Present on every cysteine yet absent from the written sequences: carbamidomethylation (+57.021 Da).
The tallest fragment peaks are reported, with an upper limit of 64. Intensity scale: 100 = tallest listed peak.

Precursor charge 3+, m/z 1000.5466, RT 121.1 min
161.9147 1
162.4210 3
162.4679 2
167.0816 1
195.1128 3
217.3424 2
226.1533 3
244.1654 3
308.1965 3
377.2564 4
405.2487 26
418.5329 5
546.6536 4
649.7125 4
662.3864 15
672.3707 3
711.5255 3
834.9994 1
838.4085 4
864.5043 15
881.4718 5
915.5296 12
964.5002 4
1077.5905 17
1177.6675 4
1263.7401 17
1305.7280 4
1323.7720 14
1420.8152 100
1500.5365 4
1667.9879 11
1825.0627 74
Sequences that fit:
1. AAS(ph)LEKADIPVPPPLPPPTLPKPSVYPK [probable]
PTMs: phosphorylation on S3; Formula: C139H224N31O40P; Theoretical neutral mass: 2998.6184 Da; Matched intensity: 79%; From protein: Protein piccolo (pcloa, A0A6P6MH76); Location: 2331-2358; Measured neutral mass: 2998.618 Da
Annotation: 195.11 (int. PP), 226.15 (y2-18), 244.17 (y2), 308.20 (int. PPL), 405.25 (int. PPPL), 662.39 (y12^2+), 672.37 (y6-18), 864.50 (y16^2+), 881.47 (b9-98), 915.53 (y8), 1077.59 (b11-98), 1323.77 (y12), 1420.82 (y13), 1825.06 (y17)

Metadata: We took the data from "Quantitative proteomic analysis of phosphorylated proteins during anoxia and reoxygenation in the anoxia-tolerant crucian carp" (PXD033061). The sample under study is from Carassius carassius. Proteolysis was carried out with trypsin. Spectra from Q Exactive.